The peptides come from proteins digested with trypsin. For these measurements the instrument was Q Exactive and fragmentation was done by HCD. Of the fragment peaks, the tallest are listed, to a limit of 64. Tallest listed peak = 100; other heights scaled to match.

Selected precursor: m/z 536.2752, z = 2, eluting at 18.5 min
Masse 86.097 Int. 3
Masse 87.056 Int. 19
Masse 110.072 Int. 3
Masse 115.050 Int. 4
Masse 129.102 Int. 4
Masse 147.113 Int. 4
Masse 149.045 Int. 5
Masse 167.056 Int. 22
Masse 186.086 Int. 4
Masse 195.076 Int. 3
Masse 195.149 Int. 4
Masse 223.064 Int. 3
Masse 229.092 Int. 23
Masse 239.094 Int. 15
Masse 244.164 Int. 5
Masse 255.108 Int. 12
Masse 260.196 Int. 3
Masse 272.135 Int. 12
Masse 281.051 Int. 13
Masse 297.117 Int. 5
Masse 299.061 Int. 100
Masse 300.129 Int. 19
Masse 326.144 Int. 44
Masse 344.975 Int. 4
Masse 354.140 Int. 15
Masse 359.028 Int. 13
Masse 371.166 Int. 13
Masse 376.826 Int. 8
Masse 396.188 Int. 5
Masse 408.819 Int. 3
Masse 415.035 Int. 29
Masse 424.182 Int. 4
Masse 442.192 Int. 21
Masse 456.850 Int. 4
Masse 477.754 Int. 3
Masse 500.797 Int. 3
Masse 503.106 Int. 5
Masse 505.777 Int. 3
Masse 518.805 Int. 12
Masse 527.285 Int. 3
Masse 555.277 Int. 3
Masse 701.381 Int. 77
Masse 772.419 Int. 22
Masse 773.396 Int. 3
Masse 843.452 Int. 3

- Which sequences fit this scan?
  {"GGNAAPSAADIK": 0.99}

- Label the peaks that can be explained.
  - y7, 701.381
- b3, 229.092
- y8, 772.419
- int. PSAAD, 442.192
- a2, 87.056
- b4, 300.129
- b5-17, 354.140
- b5, 371.166
- a4, 272.135
- y1-18, 129.102
- b2, 115.050
- y1, 147.113
- y9, 843.452
- int. PSAADI, 555.277
- y2, 260.196
- imm L/I, 86.097

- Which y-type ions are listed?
  y1, y2, y7, y8 and y9.